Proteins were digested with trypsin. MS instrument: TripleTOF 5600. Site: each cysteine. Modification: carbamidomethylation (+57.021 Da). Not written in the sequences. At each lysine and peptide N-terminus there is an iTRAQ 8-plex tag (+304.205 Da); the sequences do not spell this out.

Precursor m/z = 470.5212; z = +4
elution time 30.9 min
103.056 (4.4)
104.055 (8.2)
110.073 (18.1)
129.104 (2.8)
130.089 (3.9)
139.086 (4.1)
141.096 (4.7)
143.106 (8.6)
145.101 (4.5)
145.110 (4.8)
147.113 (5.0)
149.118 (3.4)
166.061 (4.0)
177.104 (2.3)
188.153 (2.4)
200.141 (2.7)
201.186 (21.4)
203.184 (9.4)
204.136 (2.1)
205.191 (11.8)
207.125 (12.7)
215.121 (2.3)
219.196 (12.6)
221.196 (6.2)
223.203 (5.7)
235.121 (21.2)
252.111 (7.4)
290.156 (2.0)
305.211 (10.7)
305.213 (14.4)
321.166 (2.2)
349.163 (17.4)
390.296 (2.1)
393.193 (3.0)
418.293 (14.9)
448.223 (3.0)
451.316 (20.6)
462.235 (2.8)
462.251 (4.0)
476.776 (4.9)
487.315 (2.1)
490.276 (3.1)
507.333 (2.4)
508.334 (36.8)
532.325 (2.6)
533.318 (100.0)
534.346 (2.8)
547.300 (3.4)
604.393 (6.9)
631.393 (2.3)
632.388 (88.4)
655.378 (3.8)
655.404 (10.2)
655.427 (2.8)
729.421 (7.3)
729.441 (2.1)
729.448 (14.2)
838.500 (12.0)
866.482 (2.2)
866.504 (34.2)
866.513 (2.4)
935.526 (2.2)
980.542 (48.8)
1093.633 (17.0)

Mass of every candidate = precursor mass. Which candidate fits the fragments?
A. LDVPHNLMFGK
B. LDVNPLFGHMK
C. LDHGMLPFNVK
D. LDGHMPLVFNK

Answer: A
Matching the b and y ions to the spectrum gives 10 for A, 5 for B, 3 for C and 3 for D.

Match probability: 99%
Identified fragments: 451.316 -> y1, 508.334 -> y2, 655.404 -> y3, 418.293 -> b1, 533.318 -> b2, 632.388 -> b3, 729.448 -> b4, 866.504 -> b5, 980.542 -> b6, 1093.633 -> b7, 390.296 -> a1, 604.393 -> a3, 838.500 -> a5, 104.055 -> imm(M), 110.073 -> imm(H), 305.211 -> cleaved tag